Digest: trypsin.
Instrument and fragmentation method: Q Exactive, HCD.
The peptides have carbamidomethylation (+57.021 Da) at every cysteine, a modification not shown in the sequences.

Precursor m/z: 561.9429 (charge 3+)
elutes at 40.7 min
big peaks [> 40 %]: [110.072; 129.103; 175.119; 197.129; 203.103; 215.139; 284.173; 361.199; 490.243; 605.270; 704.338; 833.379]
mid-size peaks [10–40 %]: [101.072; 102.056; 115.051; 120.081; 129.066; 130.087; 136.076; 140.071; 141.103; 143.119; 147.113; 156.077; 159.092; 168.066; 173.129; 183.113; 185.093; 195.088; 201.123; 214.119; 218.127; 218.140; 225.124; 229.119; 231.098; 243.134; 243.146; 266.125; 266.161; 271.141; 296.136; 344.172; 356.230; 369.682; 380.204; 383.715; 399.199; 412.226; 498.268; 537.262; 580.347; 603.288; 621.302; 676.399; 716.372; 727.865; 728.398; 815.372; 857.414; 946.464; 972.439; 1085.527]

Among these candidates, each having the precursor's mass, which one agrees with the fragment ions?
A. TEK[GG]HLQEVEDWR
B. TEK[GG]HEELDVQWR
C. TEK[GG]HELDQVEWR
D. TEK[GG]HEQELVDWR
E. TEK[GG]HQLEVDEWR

Candidate E. b and y ions with a match: 6 for A, 3 for B, 4 for C, 3 for D and 9 for E.

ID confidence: confident, 99%
Peak identities: 101.072 immonium Q, 102.056 immonium E, 110.072 immonium H, 159.092 immonium W, 175.119 y1, 203.103 a2, 231.098 b2, 344.172 y2-NH3, 361.199 y2, 369.682 b5(2+), 490.243 y3, 605.270 y4, 704.338 y5, 815.372 y6-H2O, 833.379 y6, 946.464 y7